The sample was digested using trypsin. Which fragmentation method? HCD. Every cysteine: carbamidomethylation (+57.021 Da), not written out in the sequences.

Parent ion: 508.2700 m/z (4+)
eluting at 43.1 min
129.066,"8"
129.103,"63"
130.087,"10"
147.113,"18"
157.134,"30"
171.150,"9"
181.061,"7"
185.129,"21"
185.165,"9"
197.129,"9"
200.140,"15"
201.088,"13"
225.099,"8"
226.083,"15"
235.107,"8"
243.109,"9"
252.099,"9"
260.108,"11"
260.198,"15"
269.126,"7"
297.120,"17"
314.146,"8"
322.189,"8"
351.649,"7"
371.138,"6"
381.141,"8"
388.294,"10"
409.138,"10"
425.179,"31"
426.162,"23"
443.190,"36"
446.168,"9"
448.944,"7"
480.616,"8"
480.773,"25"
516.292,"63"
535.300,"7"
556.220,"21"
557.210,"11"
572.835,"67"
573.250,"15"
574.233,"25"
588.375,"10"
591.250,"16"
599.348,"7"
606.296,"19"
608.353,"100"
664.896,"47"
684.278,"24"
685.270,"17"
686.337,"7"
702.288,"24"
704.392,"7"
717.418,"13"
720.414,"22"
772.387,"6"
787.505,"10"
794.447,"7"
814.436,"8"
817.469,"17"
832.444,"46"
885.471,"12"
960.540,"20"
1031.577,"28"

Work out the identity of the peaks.
147.113 -> y1; 260.198 -> y2; 388.294 -> y3; 588.375 -> y5; 717.418 -> y6; 832.444 -> y7; 960.540 -> y8; 480.773 -> y8++; 1031.577 -> y9; 516.292 -> y9++; 572.835 -> y10++; 608.353 -> y11++; 664.896 -> y12++; 794.447 -> y14++; 243.109 -> b2; 314.146 -> b3; 443.190 -> b4; 574.233 -> b5; 702.288 -> b6; 129.103 -> y1-H2O; 130.087 -> y1-NH3; 814.436 -> y7-H2O; 599.348 -> y11-H2O++; 720.414 -> y13-NH3++; 225.099 -> b2-H2O; 226.083 -> b2-NH3; 297.120 -> b3-NH3; 425.179 -> b4-H2O; 426.162 -> b4-NH3; 556.220 -> b5-H2O; 557.210 -> b5-NH3; 684.278 -> b6-H2O; 685.270 -> b6-NH3; 157.134 -> int(LA-CO); 185.129 -> int(LA); 200.140 -> int(AK); 201.088 -> int(AE); 260.108 -> int(MQ)

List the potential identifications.
  QNAEMQLAIAKDEAEKIK: strong

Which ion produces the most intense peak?
The peak at m/z 608.353 is the ion y11++, which here means the last 11 residues (AIAKDEAEKIK), charge 2+.

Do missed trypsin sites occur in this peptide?
It contains 2, located after K11 and K16.